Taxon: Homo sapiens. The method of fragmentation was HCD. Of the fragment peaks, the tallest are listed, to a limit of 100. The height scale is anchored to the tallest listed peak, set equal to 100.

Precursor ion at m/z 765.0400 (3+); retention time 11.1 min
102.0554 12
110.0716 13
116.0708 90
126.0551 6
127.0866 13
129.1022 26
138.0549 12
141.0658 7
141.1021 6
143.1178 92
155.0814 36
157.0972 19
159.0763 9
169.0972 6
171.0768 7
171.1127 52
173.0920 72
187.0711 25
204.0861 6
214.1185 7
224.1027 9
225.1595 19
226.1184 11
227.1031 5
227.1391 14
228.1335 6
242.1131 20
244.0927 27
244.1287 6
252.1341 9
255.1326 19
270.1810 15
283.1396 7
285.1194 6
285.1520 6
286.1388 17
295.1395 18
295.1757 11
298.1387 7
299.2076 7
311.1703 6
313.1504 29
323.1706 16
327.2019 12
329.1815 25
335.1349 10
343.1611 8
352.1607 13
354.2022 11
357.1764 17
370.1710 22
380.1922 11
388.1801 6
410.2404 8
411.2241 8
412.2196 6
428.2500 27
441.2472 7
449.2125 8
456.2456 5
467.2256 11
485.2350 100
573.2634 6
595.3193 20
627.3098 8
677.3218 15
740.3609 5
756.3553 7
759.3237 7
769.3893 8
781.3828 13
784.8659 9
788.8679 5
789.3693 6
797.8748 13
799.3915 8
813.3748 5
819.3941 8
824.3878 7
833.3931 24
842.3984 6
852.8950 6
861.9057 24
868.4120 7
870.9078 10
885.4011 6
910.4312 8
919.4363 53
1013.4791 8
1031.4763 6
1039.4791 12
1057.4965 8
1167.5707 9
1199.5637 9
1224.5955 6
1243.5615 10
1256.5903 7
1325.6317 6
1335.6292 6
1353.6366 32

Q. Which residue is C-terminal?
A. It is proline (P).

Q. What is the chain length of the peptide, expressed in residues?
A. The peptide has 26 residues.

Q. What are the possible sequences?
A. {"GLVGEPGPAGSKGESGNKGEPGSAGP": "99%"}

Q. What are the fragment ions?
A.
y1: 116.07
y2: 173.09
y3: 244.13
y5: 388.18
y6: 485.24
y9: 799.39
y12: 1057.50
y14: 1243.56
y19++: 842.40
y20++: 870.91
y21++: 919.44
b2: 171.11
b3: 270.18
b4: 327.20
b5: 456.25
y2-H2O: 155.08
y3-H2O: 226.12
y4-H2O: 313.15
y5-H2O: 370.17
y6-H2O: 467.23
y9-H2O: 781.38
y12-H2O: 1039.48
y15-H2O: 1353.64
y15-H2O++: 677.32
y18-H2O++: 784.87
y19-H2O++: 833.39
y20-H2O++: 861.91
y21-H2O++: 910.43
a2: 143.12
a4: 299.21
a5: 428.25
int. VG-CO: 129.10
int. SA-H2O: 141.07
int. PA-CO: 141.10
int. VG: 157.10
int. SA: 159.08
int. PA: 169.10
int. GE: 187.07
int. PGS-H2O: 224.10
int. EP: 227.10
int. PGS: 242.11
int. PGP: 252.13
int. GPAG: 283.14
int. VGE: 286.14
int. PGPA: 323.17
int. PGPAG: 380.19
int. KGEP: 412.22
int. PAGSK: 441.25
imm(E): 102.06

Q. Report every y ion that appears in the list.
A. y1, y2, y3, y5, y6, y9, y12, y14, y19, y20 and y21.